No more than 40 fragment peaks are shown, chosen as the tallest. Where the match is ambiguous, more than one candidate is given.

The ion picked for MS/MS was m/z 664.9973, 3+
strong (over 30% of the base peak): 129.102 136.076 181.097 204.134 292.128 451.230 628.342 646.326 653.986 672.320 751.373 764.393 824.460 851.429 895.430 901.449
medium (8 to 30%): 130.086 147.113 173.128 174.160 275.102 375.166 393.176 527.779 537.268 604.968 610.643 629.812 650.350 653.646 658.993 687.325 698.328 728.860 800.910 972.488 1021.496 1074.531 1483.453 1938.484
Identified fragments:
204.13,y2
129.10,y1-H2O
136.08,Imm-Y
851.43,y16 2+
292.13,b2
895.43,b16 2+
764.39,y7
751.37,y14 2+
901.45,y8
672.32,b12 2+
451.23,y8 2+
728.86,b13 2+
658.99,precursor-H2O 3+
375.17,b3-H2O
275.10,b2-NH3
650.35,y6
537.27,y5
629.81,y12 2+
687.33,y13 2+
800.91,y15 2+
610.64,y17 3+
1074.53,b10-H2O
972.49,y9
130.09,y1-NH3
147.11,y1
1021.50,b9
393.18,b3
Best match: YQTVKDANTAHNLFADGK
Estimated probability: 99%
Next best: none
PTMs: none; Molecular formula: C87H133N25O29; Calculated mass: 1991.9701 Da; Error: -0.0 ppm; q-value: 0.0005; Measured neutral mass: 1991.970 Da; Residues whose order the peaks leave open: A7-T9, F14-D16

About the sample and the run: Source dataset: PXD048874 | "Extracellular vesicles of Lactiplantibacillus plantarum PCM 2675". Digested with trypsin. Analysis was carried out on Q Exactive HF.